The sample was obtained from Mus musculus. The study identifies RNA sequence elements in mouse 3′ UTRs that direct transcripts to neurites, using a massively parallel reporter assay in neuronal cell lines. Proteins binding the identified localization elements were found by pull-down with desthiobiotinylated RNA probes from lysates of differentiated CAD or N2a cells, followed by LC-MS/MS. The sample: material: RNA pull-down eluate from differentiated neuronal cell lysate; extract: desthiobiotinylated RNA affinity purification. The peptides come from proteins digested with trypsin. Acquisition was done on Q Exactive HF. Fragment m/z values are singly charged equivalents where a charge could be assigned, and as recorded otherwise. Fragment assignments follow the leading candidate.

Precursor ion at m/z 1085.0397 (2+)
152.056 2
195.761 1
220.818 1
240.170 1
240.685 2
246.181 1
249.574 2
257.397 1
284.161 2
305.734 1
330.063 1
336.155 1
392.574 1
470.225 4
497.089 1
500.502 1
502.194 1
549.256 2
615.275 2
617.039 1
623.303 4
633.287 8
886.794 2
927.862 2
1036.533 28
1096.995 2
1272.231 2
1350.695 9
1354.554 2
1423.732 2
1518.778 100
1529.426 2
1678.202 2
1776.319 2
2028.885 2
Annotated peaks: {"284.161": "b3-18", "470.225": "b5-18", "633.287": "b6-18", "1036.533": "y9", "1350.695": "y13", "1518.778": "y15"}
Rank 1: TSLEGYPAGGSLPYSIQTAEK
Conf.: 60%
Neutral mass: 2168.065 Da